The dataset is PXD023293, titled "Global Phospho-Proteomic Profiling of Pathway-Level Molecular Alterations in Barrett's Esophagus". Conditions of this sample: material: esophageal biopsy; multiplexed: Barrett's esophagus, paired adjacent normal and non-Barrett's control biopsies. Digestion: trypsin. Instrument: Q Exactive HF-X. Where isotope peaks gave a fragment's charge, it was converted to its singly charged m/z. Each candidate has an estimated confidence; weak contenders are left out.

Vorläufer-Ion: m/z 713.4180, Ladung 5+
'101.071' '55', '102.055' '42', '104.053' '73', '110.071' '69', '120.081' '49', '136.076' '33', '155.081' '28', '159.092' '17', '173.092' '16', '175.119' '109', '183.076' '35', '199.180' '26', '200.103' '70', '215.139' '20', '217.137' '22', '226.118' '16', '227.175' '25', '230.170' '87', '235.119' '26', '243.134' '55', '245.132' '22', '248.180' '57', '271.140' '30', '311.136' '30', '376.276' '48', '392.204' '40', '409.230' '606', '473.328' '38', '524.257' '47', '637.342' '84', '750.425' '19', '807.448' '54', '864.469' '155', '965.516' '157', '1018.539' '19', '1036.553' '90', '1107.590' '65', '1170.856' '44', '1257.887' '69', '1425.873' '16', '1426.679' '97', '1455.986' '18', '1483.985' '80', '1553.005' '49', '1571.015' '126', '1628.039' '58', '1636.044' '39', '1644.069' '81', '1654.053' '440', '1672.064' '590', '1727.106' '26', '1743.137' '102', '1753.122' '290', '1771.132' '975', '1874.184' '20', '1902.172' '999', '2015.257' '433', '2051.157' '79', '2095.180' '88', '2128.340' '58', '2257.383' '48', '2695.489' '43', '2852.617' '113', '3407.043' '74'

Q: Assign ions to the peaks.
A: y1 175.119; y3 409.230; y4 524.257; y5 637.342; y6 750.425; y7 807.448; y8 864.469; y9 965.516; y10 1036.553; y11 1107.590; b4 1170.856; b5 1257.887; b7 1483.985; b8 1571.015; b9 1672.064; b10 1771.132; b11 1902.172; b12 2015.257; b13 2128.340; b14 2257.383; y3-NH3 392.204; y10-H2O 1018.539; b8-H2O 1553.005; b9-H2O 1654.053; b10-H2O 1753.122; a7 1455.986; a9 1644.069; a10 1743.137; a11 1874.184; AT-H2O internal 155.081; AT internal 173.092; LI-CO internal 199.180; AQ internal 200.103; LE-CO internal 215.139; ML-CO internal 217.137; LI internal 227.175; PH internal 235.119; LE internal 243.134; ML internal 245.132; AQA internal 271.140; Q immonium 101.071; E immonium 102.055; M immonium 104.053; H immonium 110.071; cleaved tag 230.170

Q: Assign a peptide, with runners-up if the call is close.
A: [TMT6plex]-K[TMT6plex]K[TMT6plex]LISPESTVMLLEAQAATGGIIDPHR
Confidence: 99%

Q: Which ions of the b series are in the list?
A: b4, b5, b7, b8, b9, b10, b11, b12, b13 and b14.